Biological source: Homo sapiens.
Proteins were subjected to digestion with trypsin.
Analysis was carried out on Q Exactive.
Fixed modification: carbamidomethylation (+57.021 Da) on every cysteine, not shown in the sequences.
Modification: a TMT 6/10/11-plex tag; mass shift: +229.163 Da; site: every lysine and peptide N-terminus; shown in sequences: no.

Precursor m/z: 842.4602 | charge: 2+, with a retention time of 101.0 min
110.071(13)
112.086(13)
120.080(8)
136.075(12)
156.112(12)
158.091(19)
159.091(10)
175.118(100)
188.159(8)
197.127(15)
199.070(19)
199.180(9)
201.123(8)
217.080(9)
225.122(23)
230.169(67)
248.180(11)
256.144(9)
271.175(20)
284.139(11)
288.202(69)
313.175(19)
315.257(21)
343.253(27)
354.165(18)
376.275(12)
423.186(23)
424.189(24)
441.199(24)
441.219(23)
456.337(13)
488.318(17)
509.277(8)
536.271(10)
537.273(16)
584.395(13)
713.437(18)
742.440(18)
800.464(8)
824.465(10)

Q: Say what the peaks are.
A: 175.118 is y1, 288.202 is y2, 230.169 is whole tag, 343.253 is b1, 315.257 is a1, 271.175 is y2-17, 158.091 is y1-17, 713.437 is b4, 112.086 is R-17 immonium, 456.337 is b2, 584.395 is b3

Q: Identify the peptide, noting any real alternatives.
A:
* IIQEVEENPDLR (confidence 0.99)

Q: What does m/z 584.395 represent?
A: The ion b3 accounts for m/z 584.395: the first 3 residues (IIQ), charge 1+.

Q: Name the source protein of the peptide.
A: Major centromere autoantigen B (CENPB, P07199), residues 16 to 27.